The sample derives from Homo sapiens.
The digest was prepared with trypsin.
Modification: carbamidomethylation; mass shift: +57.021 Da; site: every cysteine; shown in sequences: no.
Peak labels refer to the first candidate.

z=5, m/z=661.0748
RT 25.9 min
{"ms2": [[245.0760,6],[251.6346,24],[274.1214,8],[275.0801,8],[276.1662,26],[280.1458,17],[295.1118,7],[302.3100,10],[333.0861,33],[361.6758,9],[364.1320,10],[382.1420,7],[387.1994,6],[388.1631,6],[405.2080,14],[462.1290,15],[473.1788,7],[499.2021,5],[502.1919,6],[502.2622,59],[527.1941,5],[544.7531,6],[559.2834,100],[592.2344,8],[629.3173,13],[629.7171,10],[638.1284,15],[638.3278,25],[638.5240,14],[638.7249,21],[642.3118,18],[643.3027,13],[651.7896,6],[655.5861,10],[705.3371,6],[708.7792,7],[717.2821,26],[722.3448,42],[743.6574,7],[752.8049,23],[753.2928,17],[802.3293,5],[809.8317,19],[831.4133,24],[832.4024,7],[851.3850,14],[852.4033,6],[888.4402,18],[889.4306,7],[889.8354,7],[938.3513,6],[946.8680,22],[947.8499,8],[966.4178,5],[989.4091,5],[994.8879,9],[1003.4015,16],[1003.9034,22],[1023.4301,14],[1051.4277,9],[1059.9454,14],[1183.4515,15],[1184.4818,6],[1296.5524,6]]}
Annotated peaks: 276.1662 = y2 +TR | 405.2080 = y3 +E | 502.2622 = y4 +P | 251.6346 = y4^2+ | 559.2834 = y5 +G | 280.1458 = y5^2+ | 722.3448 = y6 +Y | 361.6758 = y6^2+ | 851.3850 = y7 +E | 966.4178 = y8 +D | 1023.4301 = y9 +G | 1183.4515 = y10 +C | 592.2344 = y10^2+ | 1296.5524 = y11 +I | 544.7531 = b10^2+ | 717.2821 = b13^2+ +DDD | 752.8049 = b14^2+ +A | 809.8317 = b15^2+ +N | 889.8354 = b16^2+ +C | 946.8680 = b17^2+ +N | 1003.4015 = b18^2+ +L | 1059.9454 = b19^2+ +I | 387.1994 = y3-H2O | 708.7792 = b13-NH3^2+ | 938.3513 = b17-NH3^2+ | 994.8879 = b18-NH3^2+ | 1051.4277 = b19-NH3^2+ | 245.0760 = int ED | 274.1214 = int IC | 275.0801 = int NC | 333.0861 = int CGD | 388.1631 = int CNL | 462.1290 = int CGDE | 1003.9034 = b18^2+ M+1
Match: KKDKDDDGGEDDDANCNLICGDEYGPETR (confident)
Calculated mass: 3300.3419 Da
Backbone bonds with an ion: 16 of 28
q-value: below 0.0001
Residues the ladder does not order: K1-E10, T28-R29